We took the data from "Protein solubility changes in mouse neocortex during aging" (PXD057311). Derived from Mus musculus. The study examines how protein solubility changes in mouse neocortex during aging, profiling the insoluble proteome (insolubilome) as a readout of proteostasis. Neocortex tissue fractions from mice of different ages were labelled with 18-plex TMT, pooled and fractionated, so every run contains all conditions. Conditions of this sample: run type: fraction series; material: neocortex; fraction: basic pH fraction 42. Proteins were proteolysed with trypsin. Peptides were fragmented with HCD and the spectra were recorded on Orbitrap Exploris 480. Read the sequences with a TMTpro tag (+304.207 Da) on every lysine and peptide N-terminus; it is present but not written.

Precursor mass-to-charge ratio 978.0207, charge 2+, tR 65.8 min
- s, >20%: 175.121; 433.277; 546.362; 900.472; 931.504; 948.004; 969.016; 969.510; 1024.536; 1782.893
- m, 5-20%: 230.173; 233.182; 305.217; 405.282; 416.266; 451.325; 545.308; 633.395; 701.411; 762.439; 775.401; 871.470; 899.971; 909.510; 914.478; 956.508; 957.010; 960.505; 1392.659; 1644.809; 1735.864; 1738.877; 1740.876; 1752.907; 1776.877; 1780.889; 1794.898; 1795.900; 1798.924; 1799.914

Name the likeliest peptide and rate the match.
QLSEFDTEREQLR 99%

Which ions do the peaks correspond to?
175.121 is y1, 305.217 is cleaved tag, 405.282 is a1, 416.266 is y3, 433.277 is b1, 545.308 is y4, 546.362 is b2, 633.395 is b3, 701.411 is y5, 762.439 is b4, 909.510 is b5, 914.478 is y7-NH3, 931.504 is y7, 969.016 is precursor-H2O^2, 969.510 is precursor-NH3^2, 1024.536 is b6, 1392.659 is y11-NH3